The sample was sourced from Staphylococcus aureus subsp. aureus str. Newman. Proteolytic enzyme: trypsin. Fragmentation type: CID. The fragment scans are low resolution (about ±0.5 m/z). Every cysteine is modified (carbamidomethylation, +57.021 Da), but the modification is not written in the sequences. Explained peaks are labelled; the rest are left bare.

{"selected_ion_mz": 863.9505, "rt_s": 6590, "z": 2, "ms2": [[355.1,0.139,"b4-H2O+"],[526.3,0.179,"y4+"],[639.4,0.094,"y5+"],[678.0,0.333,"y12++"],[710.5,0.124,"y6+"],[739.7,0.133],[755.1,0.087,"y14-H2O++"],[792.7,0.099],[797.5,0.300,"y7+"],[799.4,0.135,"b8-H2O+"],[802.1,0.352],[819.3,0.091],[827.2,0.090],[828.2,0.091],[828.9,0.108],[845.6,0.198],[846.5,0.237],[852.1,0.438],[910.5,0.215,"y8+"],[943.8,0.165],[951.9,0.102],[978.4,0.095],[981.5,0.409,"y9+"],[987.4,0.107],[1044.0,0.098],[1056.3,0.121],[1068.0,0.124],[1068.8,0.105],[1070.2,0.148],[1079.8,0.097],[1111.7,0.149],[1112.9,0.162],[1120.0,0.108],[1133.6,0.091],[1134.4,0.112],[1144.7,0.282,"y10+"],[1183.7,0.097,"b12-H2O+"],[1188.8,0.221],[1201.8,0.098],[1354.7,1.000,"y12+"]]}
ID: AETAPLYALSAISYEK
Confidence: very strong, 99%
Modified residues: none
Precursor mass error: +2.3 ppm
Backbone bonds with an ion: 8 of 15
Protein: Ribosomal RNA small subunit methyltransferase E (NWMN_1480, A0A0H3K8T5)
Residues: 231-246
Neutral mass: 1725.886 Da